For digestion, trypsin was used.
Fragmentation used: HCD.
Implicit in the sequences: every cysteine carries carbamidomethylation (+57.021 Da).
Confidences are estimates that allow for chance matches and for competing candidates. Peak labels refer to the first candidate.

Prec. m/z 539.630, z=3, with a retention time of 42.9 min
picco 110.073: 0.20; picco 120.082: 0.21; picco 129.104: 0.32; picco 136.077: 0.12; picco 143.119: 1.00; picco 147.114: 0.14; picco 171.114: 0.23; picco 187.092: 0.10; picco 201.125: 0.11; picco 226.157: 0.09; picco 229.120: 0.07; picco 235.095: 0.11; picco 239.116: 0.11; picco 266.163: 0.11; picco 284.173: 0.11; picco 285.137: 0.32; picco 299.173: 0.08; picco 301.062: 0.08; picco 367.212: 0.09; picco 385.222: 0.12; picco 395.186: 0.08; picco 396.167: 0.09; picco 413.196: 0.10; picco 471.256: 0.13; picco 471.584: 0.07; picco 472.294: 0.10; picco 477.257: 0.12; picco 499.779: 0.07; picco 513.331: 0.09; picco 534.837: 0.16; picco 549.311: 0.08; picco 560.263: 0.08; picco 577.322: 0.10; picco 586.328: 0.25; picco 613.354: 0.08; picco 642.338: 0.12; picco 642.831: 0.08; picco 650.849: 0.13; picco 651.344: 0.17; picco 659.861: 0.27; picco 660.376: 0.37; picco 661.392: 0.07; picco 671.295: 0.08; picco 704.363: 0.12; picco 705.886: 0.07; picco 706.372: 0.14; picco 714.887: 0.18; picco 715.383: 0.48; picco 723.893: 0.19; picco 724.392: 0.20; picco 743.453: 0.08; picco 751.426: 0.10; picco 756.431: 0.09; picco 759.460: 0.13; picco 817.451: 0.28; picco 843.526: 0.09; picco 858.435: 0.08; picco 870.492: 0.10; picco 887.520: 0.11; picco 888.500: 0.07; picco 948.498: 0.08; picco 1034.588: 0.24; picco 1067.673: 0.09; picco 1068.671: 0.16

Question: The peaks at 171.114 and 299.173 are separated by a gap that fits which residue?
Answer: That is a gap of 128.059, so it matches glutamine (Q) (residue mass 128.059).

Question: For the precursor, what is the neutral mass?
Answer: By the relation M = (m/z − 1.00728) × 3, M is 1615.868 Da.

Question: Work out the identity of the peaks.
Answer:
147.114 → y1 +K
284.173 → y2 +H
385.222 → y3 +T
759.460 → y6 +VFK
887.520 → y7 +Q
1034.588 → y8 +F
586.328 → y9++ +H
659.861 → y10++ +F
723.893 → y11++ +Q
171.114 → b2 +GL
299.173 → b3 +Q
858.435 → b7
129.104 → y1-H2O
266.163 → y2-H2O
367.212 → y3-H2O
870.492 → y7-NH3
577.322 → y9-H2O++
650.849 → y10-H2O++
651.344 → y10-NH3++
714.887 → y11-H2O++
715.383 → y11-NH3++
143.119 → a2
239.116 → int. TH
285.137 → int. FH
413.196 → int. QFH
560.263 → int. QFHF
110.073 → Imm-H
120.082 → Imm-F
724.392 → y11++ M+1

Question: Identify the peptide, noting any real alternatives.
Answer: GLQFHFQVFKTHK (99%)

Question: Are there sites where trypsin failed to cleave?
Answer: Missed after K10; count 1.